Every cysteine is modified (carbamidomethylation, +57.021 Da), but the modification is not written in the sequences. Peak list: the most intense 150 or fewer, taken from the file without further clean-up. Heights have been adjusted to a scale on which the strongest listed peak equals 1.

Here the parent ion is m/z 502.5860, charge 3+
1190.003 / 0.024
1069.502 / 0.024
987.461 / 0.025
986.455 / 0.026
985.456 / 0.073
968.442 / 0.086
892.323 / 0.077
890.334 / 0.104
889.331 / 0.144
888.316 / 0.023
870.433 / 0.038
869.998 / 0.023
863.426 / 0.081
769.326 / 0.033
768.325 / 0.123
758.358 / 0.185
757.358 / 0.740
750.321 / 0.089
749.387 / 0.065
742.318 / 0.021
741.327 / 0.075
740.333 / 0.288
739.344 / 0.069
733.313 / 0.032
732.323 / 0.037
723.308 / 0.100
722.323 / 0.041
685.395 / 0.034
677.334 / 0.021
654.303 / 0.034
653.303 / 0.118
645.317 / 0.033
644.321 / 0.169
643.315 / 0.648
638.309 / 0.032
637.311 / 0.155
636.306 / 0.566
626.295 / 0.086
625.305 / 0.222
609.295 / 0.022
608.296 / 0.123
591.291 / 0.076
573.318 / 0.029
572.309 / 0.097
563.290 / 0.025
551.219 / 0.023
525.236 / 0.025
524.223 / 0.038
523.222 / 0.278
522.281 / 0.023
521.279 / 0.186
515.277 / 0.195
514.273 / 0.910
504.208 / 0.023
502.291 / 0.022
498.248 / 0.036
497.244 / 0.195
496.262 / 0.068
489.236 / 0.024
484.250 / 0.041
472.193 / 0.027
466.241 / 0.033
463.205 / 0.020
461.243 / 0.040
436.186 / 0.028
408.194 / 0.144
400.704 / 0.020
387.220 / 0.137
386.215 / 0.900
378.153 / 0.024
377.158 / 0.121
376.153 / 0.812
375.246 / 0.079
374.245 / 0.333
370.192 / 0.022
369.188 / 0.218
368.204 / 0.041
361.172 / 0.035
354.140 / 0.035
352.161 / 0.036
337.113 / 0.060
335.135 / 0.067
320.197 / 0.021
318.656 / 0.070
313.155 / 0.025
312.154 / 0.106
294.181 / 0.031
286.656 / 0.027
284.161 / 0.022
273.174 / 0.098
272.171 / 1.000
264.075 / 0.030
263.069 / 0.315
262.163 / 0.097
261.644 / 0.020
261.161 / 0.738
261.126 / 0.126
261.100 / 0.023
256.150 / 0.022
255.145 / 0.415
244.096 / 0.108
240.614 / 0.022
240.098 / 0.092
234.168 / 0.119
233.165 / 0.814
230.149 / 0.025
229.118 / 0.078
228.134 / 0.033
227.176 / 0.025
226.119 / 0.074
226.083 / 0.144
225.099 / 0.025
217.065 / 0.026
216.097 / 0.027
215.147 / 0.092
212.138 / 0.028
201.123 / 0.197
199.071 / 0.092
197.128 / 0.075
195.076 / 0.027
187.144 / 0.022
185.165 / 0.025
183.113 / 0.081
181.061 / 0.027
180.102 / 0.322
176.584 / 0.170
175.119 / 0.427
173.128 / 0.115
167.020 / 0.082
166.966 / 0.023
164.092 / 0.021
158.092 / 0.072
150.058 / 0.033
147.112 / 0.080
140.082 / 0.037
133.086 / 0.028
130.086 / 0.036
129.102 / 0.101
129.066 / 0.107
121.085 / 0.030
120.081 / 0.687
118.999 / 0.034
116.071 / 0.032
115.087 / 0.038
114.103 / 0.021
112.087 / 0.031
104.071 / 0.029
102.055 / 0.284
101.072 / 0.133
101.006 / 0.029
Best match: IFLM(+15.99)DLNEQNPR
Est. probability: 0.99
Close rivals: none
Modified residues: oxidation on M4
Elemental formula: C65H104N18O21S
Calculated mass: 1504.7344 Da
Share of listed intensity explained: 75%
Precursor neutral mass: 1504.736 Da
Ion assignments: {"175.119": "y1", "272.171": "y2", "386.215": "y3", "514.273": "y4", "643.315": "y5", "757.358": "y6", "870.433": "y7", "261.161": "b2", "374.245": "b3", "521.279": "b4", "636.306": "b5", "749.387": "b6", "863.426": "b7", "158.092": "y1-NH3", "255.145": "y2-NH3", "368.204": "y3-H2O", "369.188": "y3-NH3", "496.262": "y4-H2O", "497.244": "y4-NH3", "625.305": "y5-H2O", "626.295": "y5-NH3", "739.344": "y6-H2O", "740.333": "y6-NH3", "968.442": "y8-NH3", "572.309": "b5-CH4SO", "685.395": "b6-CH4SO", "233.165": "a2", "201.123": "internal-DL-CO", "228.134": "internal-LN", "229.118": "internal-DL", "261.126": "internal-LM(+15.99)", "263.069": "internal-M(+15.99)D", "376.153": "internal-LM(+15.99)D", "408.194": "internal-FLM(+15.99)", "489.236": "internal-LM(+15.99)DL", "523.222": "internal-FLM(+15.99)D", "101.072": "immonium Q", "102.055": "immonium E", "112.087": "immonium R-NH3", "120.081": "immonium F", "121.085": "immonium F isotope", "234.168": "a2 isotope", "256.150": "y2-NH3 isotope", "262.163": "b2 isotope", "264.075": "internal-M(+15.99)D isotope", "273.174": "y2 isotope", "370.192": "y3-NH3 isotope", "375.246": "b3 isotope", "377.158": "internal-LM(+15.99)D isotope", "387.220": "y3 isotope", "498.248": "y4-NH3 isotope", "515.277": "y4 isotope", "522.281": "b4 isotope", "524.223": "internal-FLM(+15.99)D isotope", "573.318": "b5-CH4SO isotope", "637.311": "b5 isotope", "638.309": "b5 2nd isotope", "644.321": "y5 isotope", "758.358": "y6 isotope"}

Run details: Source organism: Homo sapiens. Recorded for this sample: method: Q Exactive, LC-MS/MS. Digest: trypsin. The method of fragmentation was HCD.